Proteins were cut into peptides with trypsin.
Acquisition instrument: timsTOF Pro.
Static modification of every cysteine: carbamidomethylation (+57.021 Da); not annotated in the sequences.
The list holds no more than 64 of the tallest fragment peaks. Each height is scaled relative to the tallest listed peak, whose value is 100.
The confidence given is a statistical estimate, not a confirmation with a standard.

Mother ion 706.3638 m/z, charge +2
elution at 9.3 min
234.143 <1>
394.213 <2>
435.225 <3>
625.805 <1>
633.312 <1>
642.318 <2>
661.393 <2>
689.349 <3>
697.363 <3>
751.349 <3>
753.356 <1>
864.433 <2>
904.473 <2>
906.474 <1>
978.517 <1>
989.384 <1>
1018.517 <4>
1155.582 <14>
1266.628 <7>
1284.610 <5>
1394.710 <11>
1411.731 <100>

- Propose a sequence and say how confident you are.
  KQHNQDLINSSK, 99%

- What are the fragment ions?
  234.143  y2
435.225  y4
661.393  y6
904.473  y8
1018.517  y9
1155.582  y10
642.318  y11²⁺
394.213  b3
751.349  b6
864.433  b7
633.312  b11²⁺
1266.628  y11-NH3
697.363  p-H2O²⁺
1411.731  p

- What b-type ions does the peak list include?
  b3, b6, b7 and b11.

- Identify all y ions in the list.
  y2, y4, y6, y8, y9, y10 and y11.

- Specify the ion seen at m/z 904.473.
  The peak at m/z 904.473 belongs to y8, i.e. the last 8 residues (QDLINSSK), charge 1+.

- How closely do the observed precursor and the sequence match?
  -6.0 ppm, based on a calculated m/z of 706.3680.